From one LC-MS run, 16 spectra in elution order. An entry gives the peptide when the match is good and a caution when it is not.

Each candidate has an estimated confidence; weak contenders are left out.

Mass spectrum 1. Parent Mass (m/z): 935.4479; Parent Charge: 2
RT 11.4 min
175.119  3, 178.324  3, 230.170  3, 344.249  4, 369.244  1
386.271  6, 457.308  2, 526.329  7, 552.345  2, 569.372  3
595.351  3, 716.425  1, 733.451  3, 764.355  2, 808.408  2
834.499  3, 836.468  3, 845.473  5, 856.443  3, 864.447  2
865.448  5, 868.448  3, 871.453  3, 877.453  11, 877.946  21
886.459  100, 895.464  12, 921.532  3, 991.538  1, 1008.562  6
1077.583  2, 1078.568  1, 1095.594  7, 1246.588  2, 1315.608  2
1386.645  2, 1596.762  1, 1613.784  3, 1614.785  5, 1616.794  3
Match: [TMT6plex]-RAS[Phospho]C[Methylthio]SSSTGGSK[TMT6plex]R selected as M+2 (secure, 98%)
PTMs: a TMT 6/10/11-plex tag on the N-terminus, phosphorylation on S3, methylthio (MMTS) blocking on C4 and a TMT 6/10/11-plex tag on K12
Taxon: Mus musculus
Fragment assignments:
1095.594  y9
526.329  b3-H3PO4
1008.562  y8
386.271  b1
834.499  y6
921.532  y7
733.451  y5
230.170  intact tag
175.119  y1
457.308  b2
1077.583  y9-H2O
991.538  y8-NH3
716.425  y5-NH3
1078.568  y9-NH3

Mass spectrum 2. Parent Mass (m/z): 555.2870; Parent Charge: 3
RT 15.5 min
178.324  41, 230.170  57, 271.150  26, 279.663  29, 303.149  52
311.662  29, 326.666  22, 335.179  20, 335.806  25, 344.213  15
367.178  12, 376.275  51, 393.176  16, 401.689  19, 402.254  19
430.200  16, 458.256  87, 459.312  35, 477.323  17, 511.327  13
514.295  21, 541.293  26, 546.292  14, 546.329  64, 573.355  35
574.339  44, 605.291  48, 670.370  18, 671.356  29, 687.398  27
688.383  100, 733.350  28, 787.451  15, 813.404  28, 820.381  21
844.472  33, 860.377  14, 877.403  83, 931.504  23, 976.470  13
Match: [TMT6plex]-NNM[Oxidation]QSGVNN[Ammonia-loss]TK[TMT6plex] (uncertain, 50%); alternatively [TMT6plex]-NNM[Oxidation]QSGVN[Ammonia-loss]NTK[TMT6plex] (outside chance, 25%); alternatively another sequence or form (outside chance, 25%)
Fragment assignments for the leading candidate:
688.383  y4
458.256  b2
877.403  b6
230.170  intact tag
376.275  y1
605.291  b3
574.339  y3
459.312  y2-H2O
844.472  y6
671.356  y4-NH3
733.350  b4
813.404  b6-CH4SO
541.293  b3-CH4SO
931.504  y7
820.381  b5
670.370  y4-H2O
477.323  y2
787.451  y5
344.213  b1
860.377  b6-NH3
976.470  b7

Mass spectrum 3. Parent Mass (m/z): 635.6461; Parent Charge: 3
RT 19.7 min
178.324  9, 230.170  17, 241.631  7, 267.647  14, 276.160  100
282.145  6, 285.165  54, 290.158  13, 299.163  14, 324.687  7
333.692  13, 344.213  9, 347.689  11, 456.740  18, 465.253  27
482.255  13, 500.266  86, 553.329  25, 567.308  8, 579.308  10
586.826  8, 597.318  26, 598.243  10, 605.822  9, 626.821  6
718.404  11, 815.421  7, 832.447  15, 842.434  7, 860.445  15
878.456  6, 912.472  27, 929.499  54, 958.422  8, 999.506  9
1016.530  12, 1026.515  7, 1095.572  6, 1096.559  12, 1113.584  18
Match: [TMT6plex]-NSS[Phospho]PPPSPNK[TMT6plex]NNN (favoured, 70%); alternatively [TMT6plex]-NS[Phospho]SPPPSPNK[TMT6plex]NNN (outside chance, 30%)
Taxon: Mus musculus
Fragment assignments for the leading candidate:
500.266  b3-H3PO4
929.499  y6
465.253  y6^2
912.472  y6-NH3
597.318  b4-H3PO4
1113.584  y8
456.740  y6-NH3^2
230.170  intact tag
832.447  y5
1016.530  y7
1096.559  y8-NH3
718.404  y4
598.243  b3
344.213  b1
605.822  y9^2
999.506  y7-NH3
958.422  b7-H2O
815.421  y5-NH3
1095.572  y8-H2O
878.456  b7-H3PO4
282.145  internal PPS

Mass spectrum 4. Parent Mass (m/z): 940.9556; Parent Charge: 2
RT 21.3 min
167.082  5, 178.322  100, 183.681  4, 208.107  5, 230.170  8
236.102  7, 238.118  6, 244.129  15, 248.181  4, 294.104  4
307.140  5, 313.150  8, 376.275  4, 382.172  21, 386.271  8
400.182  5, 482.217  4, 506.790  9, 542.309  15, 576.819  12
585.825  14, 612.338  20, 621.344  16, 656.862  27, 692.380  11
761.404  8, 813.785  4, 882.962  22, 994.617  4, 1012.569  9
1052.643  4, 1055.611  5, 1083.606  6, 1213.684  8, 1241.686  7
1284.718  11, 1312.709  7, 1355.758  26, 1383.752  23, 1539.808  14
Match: [TMT6plex]-RPAASSAAAASAAASS[Phospho]PAG (probable, 90%)
PTMs: a TMT 6/10/11-plex tag on the N-terminus and phosphorylation on S16
Taxon: Mus musculus
Peptide ends: one end was not made by the enzyme
Fragment assignments:
656.862  b13^2
1355.758  a14
1383.752  b14
612.338  b12-H2O^2
621.344  b12^2
244.129  y3
542.309  b10^2
1539.808  b16-H3PO4
585.825  b11^2
576.819  b11-H2O^2
1284.718  a13
692.380  b14^2
506.790  b9^2
1012.569  b9
313.150  y4-H3PO4
230.170  intact tag
386.271  b1
1213.684  a12
1312.709  b13
1241.686  b12
1083.606  b10
400.182  y5-H3PO4
1055.611  a10

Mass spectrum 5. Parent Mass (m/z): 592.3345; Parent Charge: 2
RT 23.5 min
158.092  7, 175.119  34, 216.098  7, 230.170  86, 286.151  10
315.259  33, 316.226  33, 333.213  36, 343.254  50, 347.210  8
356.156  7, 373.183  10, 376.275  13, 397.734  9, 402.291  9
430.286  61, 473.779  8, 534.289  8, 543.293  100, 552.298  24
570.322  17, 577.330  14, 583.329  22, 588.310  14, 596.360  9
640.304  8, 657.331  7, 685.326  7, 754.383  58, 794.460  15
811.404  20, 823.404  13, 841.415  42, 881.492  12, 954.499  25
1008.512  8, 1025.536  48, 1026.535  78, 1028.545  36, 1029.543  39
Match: [TMT6plex]-LSPS[Dehydrated]PTSQR (probable, 90%)
PTMs: a TMT 6/10/11-plex tag on the N-terminus and dehydration on S4
Taxon: Mus musculus
Fragment assignments:
230.170  intact tag
430.286  b2
754.383  y7
343.254  b1
841.415  y8
175.119  y1
315.259  a1
583.329  parent-H2O^2
794.460  b6
588.310  y5
823.404  y8-H2O
881.492  b7
373.183  y3-NH3
286.151  y2-NH3
402.291  a2
596.360  b4
640.304  y6-NH3
657.331  y6
158.092  y1-NH3

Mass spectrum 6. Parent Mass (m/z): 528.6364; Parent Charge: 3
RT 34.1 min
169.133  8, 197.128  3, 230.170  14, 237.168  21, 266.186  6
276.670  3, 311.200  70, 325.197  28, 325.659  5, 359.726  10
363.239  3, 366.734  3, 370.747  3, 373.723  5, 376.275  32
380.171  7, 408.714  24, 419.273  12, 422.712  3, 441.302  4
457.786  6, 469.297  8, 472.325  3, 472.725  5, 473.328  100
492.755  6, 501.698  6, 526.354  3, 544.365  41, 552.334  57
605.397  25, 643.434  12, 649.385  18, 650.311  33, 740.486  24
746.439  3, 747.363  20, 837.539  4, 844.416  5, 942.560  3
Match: unknown

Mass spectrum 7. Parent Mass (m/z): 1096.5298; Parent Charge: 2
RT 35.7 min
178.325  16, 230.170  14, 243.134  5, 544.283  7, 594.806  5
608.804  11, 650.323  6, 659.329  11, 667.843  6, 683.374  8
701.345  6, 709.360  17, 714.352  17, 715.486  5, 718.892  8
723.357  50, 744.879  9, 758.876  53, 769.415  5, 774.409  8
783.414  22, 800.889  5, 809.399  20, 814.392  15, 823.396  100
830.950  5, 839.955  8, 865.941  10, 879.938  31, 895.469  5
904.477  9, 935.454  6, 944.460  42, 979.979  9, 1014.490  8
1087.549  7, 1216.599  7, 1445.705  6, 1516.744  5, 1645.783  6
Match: [TMT6plex]-QK[TMT6plex]Y[Phospho]EETQAELEASQ (secure, 99%)
PTMs: a TMT 6/10/11-plex tag on the N-terminus, a TMT 6/10/11-plex tag on K2 and phosphorylation on Y3
Taxon: Mus musculus
Peptide ends: one end was not made by the enzyme
Fragment assignments:
823.396  b9^2
758.876  b8^2
723.357  b7^2
944.460  b11^2
879.938  b10^2
714.352  b7-H2O^2
814.392  b9-H2O^2
230.170  intact tag
979.979  b12^2
1014.490  b13-H2O^2
1216.599  b5
1087.549  b4
935.454  b11-H2O^2
1645.783  b9
1445.705  b7
715.486  b2
1516.744  b8
243.134  internal EL

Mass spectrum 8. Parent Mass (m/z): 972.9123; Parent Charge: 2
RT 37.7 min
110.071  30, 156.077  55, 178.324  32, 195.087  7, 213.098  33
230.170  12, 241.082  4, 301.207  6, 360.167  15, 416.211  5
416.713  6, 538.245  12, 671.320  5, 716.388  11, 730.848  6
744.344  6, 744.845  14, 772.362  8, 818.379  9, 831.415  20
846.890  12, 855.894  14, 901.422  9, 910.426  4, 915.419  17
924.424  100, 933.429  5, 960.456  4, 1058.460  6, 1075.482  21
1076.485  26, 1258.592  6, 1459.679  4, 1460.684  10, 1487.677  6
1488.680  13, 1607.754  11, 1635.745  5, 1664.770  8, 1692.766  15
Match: [TMT6plex]-ASRGDDEDIS[Phospho]TEFGH (favoured, 65%); alternatively [TMT6plex]-ASRGDDEDIST[Phospho]EFGH (outside chance, 35%)
Taxon: Mus musculus
Fragment assignments for the leading candidate:
156.077  y1
213.098  y2
110.071  imm(H)
1076.485  b8 isotope
1075.482  b8
831.415  b6
360.167  y3
538.245  b8^2
230.170  intact tag
716.388  b5
772.362  y7-H3PO4
195.087  y2-H2O
744.344  b12-H3PO4^2
1058.460  b8-NH3
1487.677  b12-H3PO4
301.207  b1
960.456  b7

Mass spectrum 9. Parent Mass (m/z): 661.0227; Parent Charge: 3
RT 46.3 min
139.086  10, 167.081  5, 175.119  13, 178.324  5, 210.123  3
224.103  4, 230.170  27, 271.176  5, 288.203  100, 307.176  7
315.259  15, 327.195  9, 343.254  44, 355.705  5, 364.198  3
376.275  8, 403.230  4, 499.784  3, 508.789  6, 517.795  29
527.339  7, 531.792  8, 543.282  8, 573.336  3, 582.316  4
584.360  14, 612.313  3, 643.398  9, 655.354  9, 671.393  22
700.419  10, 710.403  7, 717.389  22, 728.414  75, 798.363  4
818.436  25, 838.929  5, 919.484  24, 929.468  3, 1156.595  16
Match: [TMT6plex]-LPSGSGPAS[Dehydrated]PTTGSAVDIR (probable, 85%); alternatively another sequence or form (outside chance, 15%)
PTMs: a TMT 6/10/11-plex tag on the N-terminus and dehydration on S9
Taxon: Mus musculus
Fragment assignments:
288.203  y2
728.414  b6
343.254  b1
230.170  intact tag
818.436  y8
919.484  y9
671.393  b5
717.389  y7
1156.595  y12
315.259  a1
584.360  b4
175.119  y1
139.086  internal S[Dehydrated]P-CO
700.419  a6
643.398  a5
543.282  y11^2
710.403  b6-H2O
527.339  b3
167.081  internal S[Dehydrated]P
271.176  y2-NH3
403.230  y3
573.336  y5

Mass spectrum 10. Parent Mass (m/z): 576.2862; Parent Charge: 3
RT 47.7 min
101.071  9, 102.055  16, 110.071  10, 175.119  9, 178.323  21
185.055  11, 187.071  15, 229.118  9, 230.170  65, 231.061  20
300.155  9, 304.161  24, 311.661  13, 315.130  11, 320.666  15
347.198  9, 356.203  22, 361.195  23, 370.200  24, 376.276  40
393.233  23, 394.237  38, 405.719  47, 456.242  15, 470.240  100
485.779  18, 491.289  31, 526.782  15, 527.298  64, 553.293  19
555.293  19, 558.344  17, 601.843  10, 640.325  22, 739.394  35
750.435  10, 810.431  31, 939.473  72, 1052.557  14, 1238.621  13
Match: [TMT6plex]-HADSVAELGEQIDN (secure, 99%)
PTMs: a TMT 6/10/11-plex tag on the N-terminus
Peptide ends: one end was not made by the enzyme
Fragment assignments:
470.240  b7^2
939.473  b7
230.170  intact tag
405.719  b6^2
739.394  b5
810.431  b6
370.200  b5^2
361.195  b5-H2O^2
640.325  b4
231.061  y2-NH3
555.293  b9^2
553.293  b3
102.055  imm(E)
187.071  internal AD
526.782  b8^2
320.666  b4^2
1052.557  b8
1238.621  b10
311.661  b4-H2O^2
315.130  internal GEQ
110.071  imm(H)
101.071  imm(Q)
229.118  internal ID
300.155  internal VAE

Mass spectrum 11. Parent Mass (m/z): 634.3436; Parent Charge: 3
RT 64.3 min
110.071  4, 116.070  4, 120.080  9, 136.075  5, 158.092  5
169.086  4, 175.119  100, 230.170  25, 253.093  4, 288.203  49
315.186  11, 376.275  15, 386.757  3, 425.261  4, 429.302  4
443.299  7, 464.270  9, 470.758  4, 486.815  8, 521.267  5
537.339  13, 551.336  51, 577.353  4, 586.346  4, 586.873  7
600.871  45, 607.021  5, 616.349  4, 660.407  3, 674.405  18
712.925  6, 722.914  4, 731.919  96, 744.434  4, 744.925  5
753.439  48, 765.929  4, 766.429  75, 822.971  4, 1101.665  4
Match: [TMT6plex]-AK[TMT6plex]NLSEVFDC[Methylthio]IR selected as M+2 (secure, 99%)
PTMs: a TMT 6/10/11-plex tag on the N-terminus, a TMT 6/10/11-plex tag on K2 and methylthio (MMTS) blocking on C10
Taxon: Mus musculus
Fragment assignments:
175.119  y1
731.919  b9^2
551.336  b6^2
288.203  y2
600.871  b7^2
230.170  intact tag
674.405  b8^2
120.080  imm(F)
486.815  b5^2
443.299  b4^2
158.092  y1-NH3
1101.665  b6
722.914  b9-H2O^2
386.757  b3^2

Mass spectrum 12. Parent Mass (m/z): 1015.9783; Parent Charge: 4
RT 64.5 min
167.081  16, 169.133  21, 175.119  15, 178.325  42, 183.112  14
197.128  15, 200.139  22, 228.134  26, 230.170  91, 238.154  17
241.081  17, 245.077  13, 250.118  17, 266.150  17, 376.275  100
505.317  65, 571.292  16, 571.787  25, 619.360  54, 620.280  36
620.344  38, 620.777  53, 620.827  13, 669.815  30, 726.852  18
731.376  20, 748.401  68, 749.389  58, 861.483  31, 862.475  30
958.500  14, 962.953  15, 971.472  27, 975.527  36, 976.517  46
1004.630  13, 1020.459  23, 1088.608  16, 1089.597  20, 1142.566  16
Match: [TMT6plex]-RNS[Phospho]LESQDVLTN[Deamidated]QEDGPSIS[Phospho]ESPVLNIENEK[TMT6plex] (uncertain, 60%); alternatively [TMT6plex]-RNS[Phospho]LESQDVLTNQ[Deamidated]EDGPSIS[Phospho]ESPVLNIENEK[TMT6plex] (outside chance, 15%); alternatively another sequence or form (outside chance, 25%)
Fragment assignments for the leading candidate:
376.275  y1
230.170  intact tag
748.401  y4
505.317  y2
619.360  y3
620.777  b8^2 isotope
975.527  y6
620.280  b8^2
861.483  y5
669.815  b9^2
971.472  b15-H3PO4^2
228.134  internal LN
1020.459  b15^2
200.139  internal LN-CO
169.133  internal PV-CO
731.376  y4-NH3
571.292  b8-H3PO4^2
1088.608  y7
197.128  internal PV
958.500  y6-NH3
620.827  b9-H3PO4^2
245.077  internal ED

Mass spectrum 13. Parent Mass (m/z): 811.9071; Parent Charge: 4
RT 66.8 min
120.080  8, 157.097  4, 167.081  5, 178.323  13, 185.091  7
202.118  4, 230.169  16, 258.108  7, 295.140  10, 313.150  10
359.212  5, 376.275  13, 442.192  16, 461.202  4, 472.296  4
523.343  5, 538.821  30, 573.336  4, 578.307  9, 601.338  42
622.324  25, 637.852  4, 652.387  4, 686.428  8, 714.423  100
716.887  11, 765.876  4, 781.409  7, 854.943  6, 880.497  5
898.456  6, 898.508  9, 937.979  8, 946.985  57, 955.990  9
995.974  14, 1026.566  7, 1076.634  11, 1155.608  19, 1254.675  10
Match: [TMT6plex]-ELELPSQEVPSFQ[Deamidated]GTES[Phospho]PK[TMT6plex]PC[Methylthio]K[TMT6plex] (probable, 90%)
PTMs: a TMT 6/10/11-plex tag on the N-terminus, deamidation on Q13, phosphorylation on S17, a TMT 6/10/11-plex tag on K19, methylthio (MMTS) blocking on C21 and a TMT 6/10/11-plex tag on K22
Taxon: Mus musculus
Fragment assignments:
714.423  b4
946.985  y13-H3PO4^2
601.338  b3
538.821  y5^2
622.324  y3
1155.608  b8
442.192  internal PSQE
230.169  intact tag
995.974  y13^2
376.275  y1
716.887  y9-H3PO4^2
1076.634  y5
313.150  internal PSQ
295.140  internal PSQ-H2O
1254.675  b9
898.508  b6
120.080  imm(F)
686.428  a4
258.108  internal QE
781.409  y10-H3PO4^2
1026.566  b7
185.091  internal PS
854.943  y11-H3PO4^2
898.456  y12-H3PO4^2
167.081  internal PS-H2O
880.497  b6-H2O
359.212  b1
637.852  y7-H3PO4^2
157.097  internal PS-CO
765.876  y9^2
472.296  b2
461.202  internal PSFQ[Deamidated]

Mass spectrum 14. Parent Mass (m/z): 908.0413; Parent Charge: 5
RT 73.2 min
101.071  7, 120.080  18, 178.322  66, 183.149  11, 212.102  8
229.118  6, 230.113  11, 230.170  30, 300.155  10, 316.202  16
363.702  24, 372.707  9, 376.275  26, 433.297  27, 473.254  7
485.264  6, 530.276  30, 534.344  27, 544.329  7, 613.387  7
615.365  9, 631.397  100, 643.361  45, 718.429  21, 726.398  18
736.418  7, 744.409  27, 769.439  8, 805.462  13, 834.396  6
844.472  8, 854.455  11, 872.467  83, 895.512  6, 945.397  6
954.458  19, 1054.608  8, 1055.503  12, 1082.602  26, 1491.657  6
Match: [TMT6plex]-NEGITQPLPDS[Phospho]PK[TMT6plex]PM[Oxidation]GTDQAIDALSSDFTC[Methylthio]SSPTGK[TMT6plex] selected as M+1 (favoured, 70%); alternatively [TMT6plex]-NEGITQPLPDSPK[TMT6plex]PM[Oxidation]GT[Phospho]DQAIDALSSDFTC[Methylthio]SSPTGK[TMT6plex] selected as M+1 (outside chance, 10%); alternatively another sequence or form (outside chance, 20%)
Fragment assignments for the leading candidate:
631.397  y4
872.467  b6
643.361  b4
230.170  intact tag
530.276  b3
534.344  y3
433.297  y2
744.409  b5
1082.602  b8
376.275  y1
718.429  y5
954.458  y7
726.398  b5-H2O
120.080  imm(F)
316.202  y4^2
805.462  y6
1055.503  y8
230.113  internal TQ
854.455  b6-H2O
300.155  internal EGI
615.365  a4
844.472  a6
1054.608  a8
212.102  internal TQ-H2O
473.254  b2
613.387  y4-H2O
101.071  imm(Q)
834.396  internal PDS[Phospho]PK[TMT6plex]
229.118  internal ID
1491.657  y12

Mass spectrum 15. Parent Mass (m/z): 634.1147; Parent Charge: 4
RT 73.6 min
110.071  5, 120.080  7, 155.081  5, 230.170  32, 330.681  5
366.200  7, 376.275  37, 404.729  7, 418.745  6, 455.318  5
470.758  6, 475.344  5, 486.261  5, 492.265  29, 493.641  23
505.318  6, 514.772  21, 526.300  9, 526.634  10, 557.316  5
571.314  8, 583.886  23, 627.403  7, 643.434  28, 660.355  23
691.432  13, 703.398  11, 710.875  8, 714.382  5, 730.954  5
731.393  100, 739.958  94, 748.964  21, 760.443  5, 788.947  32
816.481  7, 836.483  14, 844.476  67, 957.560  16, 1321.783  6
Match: [TMT6plex]-FDPAALLPGASPK[TMT6plex]S[Phospho]PGLK[TMT6plex] (probable, 95%)
PTMs: a TMT 6/10/11-plex tag on the N-terminus, a TMT 6/10/11-plex tag on K13, phosphorylation on S14 and a TMT 6/10/11-plex tag on K18
Taxon: Mus musculus
Peptide ends: one end was not made by the enzyme
Fragment assignments:
731.393  b5
739.958  y11-H3PO4^2
844.476  b6
376.275  y1
230.170  intact tag
788.947  y11^2
492.265  b2
643.434  y4
660.355  b4
583.886  y7-H3PO4^2
957.560  b7
836.483  y12-H2O^2
691.432  y10-H3PO4^2
703.398  y9-NH3^2
526.634  y11^3 isotope
526.300  y11^3
816.481  a6
120.080  imm(F)
627.403  y8-H3PO4^2
155.081  internal PG
455.318  internal PK[TMT6plex]

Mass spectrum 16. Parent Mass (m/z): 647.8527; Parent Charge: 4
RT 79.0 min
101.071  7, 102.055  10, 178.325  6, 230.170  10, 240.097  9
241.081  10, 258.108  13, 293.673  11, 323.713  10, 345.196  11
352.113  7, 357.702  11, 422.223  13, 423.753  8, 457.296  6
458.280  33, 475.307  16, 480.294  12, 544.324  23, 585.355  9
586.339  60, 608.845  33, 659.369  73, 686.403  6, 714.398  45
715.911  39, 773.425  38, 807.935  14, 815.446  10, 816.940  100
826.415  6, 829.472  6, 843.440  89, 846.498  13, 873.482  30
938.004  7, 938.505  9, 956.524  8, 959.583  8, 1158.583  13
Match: [TMT6plex]-N[Deamidated]LQQEISDLTEQIAEGGK[TMT6plex]R (probable, 95%)
PTMs: a TMT 6/10/11-plex tag on the N-terminus, deamidation on N1 and a TMT 6/10/11-plex tag on K18
Fragment assignments:
816.940  y13^2
843.440  b5
659.369  y10^2
586.339  b3
714.398  b4
715.911  y11^2
773.425  y12^2
608.845  y9^2
458.280  b2
873.482  y14^2
544.324  y8^2
807.935  y13-H2O^2
258.108  internal QE
846.498  y6
1158.583  b8
480.294  y7^2
345.196  b1
815.446  a5
323.713  y4^2
102.055  imm(E)
230.170  intact tag
240.097  internal QE-H2O
938.505  b6-H2O
956.524  b6
423.753  y6^2
959.583  y7
101.071  imm(Q)
938.004  y15^2
826.415  b5-NH3
829.472  y6-NH3
686.403  a4

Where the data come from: The specimen is from Mus musculus. Sample details: strain: C57BL/6J; material: quadriceps muscle; extract: TiO2 phosphopeptide enrichment (acetyl-lysine flow-through); sex: female; mixed groups: young, aged, aged + Corylin, pooled reference. The protein sample was treated with trypsin for digestion. Instrument of acquisition: Orbitrap Fusion Lumos.